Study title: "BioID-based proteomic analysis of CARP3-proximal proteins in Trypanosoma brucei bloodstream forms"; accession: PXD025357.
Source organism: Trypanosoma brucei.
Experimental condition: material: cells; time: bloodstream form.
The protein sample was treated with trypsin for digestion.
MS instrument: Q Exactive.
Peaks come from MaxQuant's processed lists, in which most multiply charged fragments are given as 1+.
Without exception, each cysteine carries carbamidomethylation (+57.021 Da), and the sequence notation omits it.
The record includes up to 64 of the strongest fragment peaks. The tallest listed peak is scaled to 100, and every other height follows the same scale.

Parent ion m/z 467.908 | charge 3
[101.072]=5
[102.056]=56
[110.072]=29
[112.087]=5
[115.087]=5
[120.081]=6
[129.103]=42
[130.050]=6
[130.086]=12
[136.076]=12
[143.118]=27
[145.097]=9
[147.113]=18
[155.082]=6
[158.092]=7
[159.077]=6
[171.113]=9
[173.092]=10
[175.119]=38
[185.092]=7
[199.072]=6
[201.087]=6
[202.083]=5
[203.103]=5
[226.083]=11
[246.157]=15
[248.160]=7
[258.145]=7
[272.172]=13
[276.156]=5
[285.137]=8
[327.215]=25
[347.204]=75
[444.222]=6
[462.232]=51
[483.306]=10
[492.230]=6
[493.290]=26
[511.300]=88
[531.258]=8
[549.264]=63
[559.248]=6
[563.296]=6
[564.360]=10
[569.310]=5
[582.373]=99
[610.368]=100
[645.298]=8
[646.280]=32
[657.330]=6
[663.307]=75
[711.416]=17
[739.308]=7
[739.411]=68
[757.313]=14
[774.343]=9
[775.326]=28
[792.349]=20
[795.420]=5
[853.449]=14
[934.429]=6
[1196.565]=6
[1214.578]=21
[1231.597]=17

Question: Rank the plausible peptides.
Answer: AVRPSVENSDTAR [near certain, 99%]

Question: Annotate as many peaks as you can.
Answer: {"b6": 610.368, "a6": 582.373, "b5": 511.300, "y6": 663.307, "y3": 347.204, "b7": 739.411, "y5": 549.264, "imm E": 102.056, "y4": 462.232, "y1": 175.119, "y6-NH3": 646.280, "y7-NH3": 775.326, "a2": 143.118, "b5-H2O": 493.290, "b3": 327.215, "y11-NH3": 1214.578, "y7": 792.349, "y11": 1231.597, "a7": 711.416, "y2": 246.157, "b8": 853.449, "a5": 483.306, "internal-TA": 173.092, "b2": 171.113, "y7-H2O": 774.343, "internal-TA-CO": 145.097, "y6-H2O": 645.298, "y5-H2O": 531.258, "y1-NH3": 158.092, "internal-PS": 185.092, "internal-TA-H2O": 155.082, "y12-NH3²⁺": 657.330, "y4-H2O": 444.222, "imm R-NH3": 112.087, "internal-NS": 202.083}